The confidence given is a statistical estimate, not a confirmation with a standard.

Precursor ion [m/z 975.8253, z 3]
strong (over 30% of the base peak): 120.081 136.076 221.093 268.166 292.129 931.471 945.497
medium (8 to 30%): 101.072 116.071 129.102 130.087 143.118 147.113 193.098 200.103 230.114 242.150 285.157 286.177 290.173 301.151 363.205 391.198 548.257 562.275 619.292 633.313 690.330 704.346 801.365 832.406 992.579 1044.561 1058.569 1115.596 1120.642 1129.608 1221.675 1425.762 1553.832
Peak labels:
| m/z | ion |
|---|---|
| 101.072 | immonium Q |
| 120.081 | immonium F |
| 129.102 | y1-H2O |
| 130.087 | y1-NH3 |
| 136.076 | immonium Y |
| 147.113 | y1 |
| 193.098 | a2 |
| 200.103 | internal QA |
| 221.093 | b2 |
| 230.114 | internal TQ |
| 242.150 | internal LQ |
| 285.157 | internal VGQ |
| 290.173 | y2 |
| 292.129 | b3 |
| 301.151 | internal TQA |
| 363.205 | a4 |
| 391.198 | b4 |
| 562.275 | y4 |
| 633.313 | y5 |
| 704.346 | y6 |
| 832.406 | y7 |
| 931.471 | y16++ |
| 945.497 | y8 |
| 1058.569 | y9 |
| 1129.608 | y10 |
Proposed sequence: GYAVGQFNLNNLEFTQAILQAAE(+14.02)EE(+14.02)K
Confidence: very weak, 35%
Next best: GYAVGQFNLNNLEFTQAILQAAEE(+14.02)E(+14.02)K (very weak, 35%); GYAVGQFNLNNLE(+14.02)FTQAILQAAEEE(+14.02)K (very weak, 5%)
The site of the modification is ambiguous.
Measured neutral mass: 2924.454 Da

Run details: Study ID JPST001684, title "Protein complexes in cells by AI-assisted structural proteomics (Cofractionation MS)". Taxonomy: Bacillus subtilis subsp. subtilis str. 168. Recorded for this sample: strain: 168. Protease for the digest: trypsin. The data come from Q Exactive.